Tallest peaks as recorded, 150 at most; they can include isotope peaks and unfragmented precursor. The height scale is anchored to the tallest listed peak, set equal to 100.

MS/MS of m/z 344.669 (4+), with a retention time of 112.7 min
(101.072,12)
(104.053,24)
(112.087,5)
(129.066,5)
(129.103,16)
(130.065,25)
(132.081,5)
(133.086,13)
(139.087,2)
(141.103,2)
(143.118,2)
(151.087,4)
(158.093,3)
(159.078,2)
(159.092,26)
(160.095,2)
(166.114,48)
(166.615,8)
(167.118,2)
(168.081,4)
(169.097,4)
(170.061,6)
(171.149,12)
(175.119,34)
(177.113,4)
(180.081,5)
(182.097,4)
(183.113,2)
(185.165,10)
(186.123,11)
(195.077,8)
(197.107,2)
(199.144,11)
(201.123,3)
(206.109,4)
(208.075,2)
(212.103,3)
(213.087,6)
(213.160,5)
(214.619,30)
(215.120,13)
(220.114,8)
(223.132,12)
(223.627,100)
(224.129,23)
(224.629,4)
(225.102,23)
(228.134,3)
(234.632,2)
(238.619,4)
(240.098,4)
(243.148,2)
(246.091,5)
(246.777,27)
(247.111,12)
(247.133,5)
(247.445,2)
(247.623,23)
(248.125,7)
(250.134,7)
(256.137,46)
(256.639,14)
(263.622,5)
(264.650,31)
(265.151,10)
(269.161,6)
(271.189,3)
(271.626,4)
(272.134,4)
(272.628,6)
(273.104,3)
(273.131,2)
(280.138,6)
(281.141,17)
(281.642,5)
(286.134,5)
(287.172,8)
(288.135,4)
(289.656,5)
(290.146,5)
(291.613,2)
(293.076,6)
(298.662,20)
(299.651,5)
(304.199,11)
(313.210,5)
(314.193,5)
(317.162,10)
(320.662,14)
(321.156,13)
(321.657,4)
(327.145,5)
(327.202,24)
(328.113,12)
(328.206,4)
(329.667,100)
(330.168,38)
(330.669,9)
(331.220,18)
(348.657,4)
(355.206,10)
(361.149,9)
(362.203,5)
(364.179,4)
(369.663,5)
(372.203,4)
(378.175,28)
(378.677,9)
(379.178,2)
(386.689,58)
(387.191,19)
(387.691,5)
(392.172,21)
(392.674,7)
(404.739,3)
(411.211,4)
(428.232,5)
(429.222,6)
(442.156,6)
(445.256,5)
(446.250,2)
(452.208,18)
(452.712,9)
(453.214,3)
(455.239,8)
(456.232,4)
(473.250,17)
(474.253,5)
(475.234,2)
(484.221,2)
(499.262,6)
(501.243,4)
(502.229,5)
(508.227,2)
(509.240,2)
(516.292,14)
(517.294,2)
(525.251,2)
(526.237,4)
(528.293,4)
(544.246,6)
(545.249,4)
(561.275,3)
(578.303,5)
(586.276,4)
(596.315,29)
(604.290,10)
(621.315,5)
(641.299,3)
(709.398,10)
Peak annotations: Imm-M = 104.053, Imm-R-NH3 = 112.087, y1-NH3 = 158.093, int GT = 159.078, Imm-W = 159.092, Imm-W iso1 = 160.095, y2++ = 166.114, y2++ iso1 = 166.615, y2++ iso2 = 167.118, b2-NH3 = 169.097, y1 = 175.119, b2 = 186.123, int NP = 212.103, int PD = 213.087, y5+++ = 220.114, y3++ = 223.627, y3++ iso1 = 224.129, y3++ iso2 = 224.629, int MN = 246.091, b3-H2O = 269.161, y4-H2O++ = 272.134, y4-NH3++ = 272.628, y4-NH3++ iso1 = 273.131, y4++ = 281.141, y4++ iso1 = 281.642, b3 = 287.172, int TW = 288.135, y2-H2O = 313.210, y2-NH3 = 314.193, y5-H2O++ = 320.662, y5-NH3++ = 321.156, y5-NH3++ iso1 = 321.657, int PDD = 328.113, y5++ = 329.667, y5++ iso1 = 330.168, y5++ iso2 = 330.669, y2 = 331.220, y6-NH3++ = 378.175, y6-NH3++ iso1 = 378.677, y6-NH3++ iso2 = 379.178, y6++ = 386.689, y6++ iso1 = 387.191, y6++ iso2 = 387.691, y3-H2O = 428.232, y3-NH3 = 429.222, int NPDD = 442.156, a4 = 445.256, y3 = 446.250, y7++ = 452.208, y7++ iso1 = 452.712, y7++ iso2 = 453.214, b4-H2O = 455.239, b4 = 473.250, b4 iso1 = 474.253, y4-NH3 = 544.246, y4-NH3 iso1 = 545.249, y4 = 561.275, b5-H2O = 586.276, b5 = 604.290, y5-NH3 = 641.299
Leading candidate: KGTWMNPDDRR
Posterior probability: 0.99
Other candidates: none
PTMs: none | Molecular formula: C57H90N20O18S | Calculated mass: 1374.6463 Da | Intensity explained: 53% | Bonds covered: 9 of 10 | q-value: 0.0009 | Precursor neutral mass: 1374.647 Da | Order not fixed by the main ion series: K1-G2

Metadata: The sample: organism: Helicobacter pylori. Protein digestion was performed with trypsin.